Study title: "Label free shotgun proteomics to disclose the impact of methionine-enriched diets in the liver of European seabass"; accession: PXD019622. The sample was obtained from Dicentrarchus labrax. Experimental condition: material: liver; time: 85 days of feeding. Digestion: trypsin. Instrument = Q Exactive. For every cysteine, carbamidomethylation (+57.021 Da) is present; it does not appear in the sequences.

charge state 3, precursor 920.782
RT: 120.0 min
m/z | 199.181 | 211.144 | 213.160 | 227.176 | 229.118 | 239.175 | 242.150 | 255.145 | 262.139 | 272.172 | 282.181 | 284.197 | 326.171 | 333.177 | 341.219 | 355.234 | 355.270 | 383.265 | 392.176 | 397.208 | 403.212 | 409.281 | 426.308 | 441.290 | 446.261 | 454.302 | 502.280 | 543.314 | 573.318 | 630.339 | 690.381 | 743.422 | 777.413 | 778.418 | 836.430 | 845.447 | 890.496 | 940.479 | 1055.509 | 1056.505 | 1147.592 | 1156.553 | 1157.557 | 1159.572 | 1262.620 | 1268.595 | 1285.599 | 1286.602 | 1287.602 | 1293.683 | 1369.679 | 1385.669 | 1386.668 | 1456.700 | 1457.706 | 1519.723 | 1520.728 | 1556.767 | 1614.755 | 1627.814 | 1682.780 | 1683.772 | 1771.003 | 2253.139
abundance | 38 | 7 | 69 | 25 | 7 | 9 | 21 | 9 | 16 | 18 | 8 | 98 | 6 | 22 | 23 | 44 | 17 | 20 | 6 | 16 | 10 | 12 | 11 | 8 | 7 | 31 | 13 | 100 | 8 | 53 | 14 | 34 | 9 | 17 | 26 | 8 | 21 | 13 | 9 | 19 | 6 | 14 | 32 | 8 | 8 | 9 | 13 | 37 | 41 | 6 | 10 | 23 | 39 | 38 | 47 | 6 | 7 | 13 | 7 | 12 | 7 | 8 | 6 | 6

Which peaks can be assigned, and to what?
| m/z | ion |
|---|---|
| 272.172 | y2 +PR |
| 403.212 | y3 +M |
| 502.280 | y4 +V |
| 573.318 | y5 +A |
| 630.339 | y6 +G |
| 743.422 | y7 +L |
| 890.496 | y8 +F |
| 1147.592 | y10 +EQ |
| 1262.620 | y11 +D |
| 1519.723 | y13 +QE |
| 1682.780 | y14 +Y |
| 227.176 | b2 +LL |
| 1369.679 | b11 |
| 255.145 | y2-NH3 |
| 199.181 | a2 |
| 242.150 | internal LGA |
| 341.219 | internal LGAV |
| 1520.728 | y13 13C |
| 1683.772 | y14 13C |

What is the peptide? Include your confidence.
LLETLQENHYQEDEQFLGAVMPR (confidence 99%)

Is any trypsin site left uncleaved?
No, none.

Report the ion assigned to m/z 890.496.
m/z 890.496 = y8; the last 8 residues (FLGAVMPR), charge 1+.

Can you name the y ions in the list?
y2, y3, y4, y5, y6, y7, y8, y10, y11, y13 and y14.

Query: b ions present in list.
b2 and b11.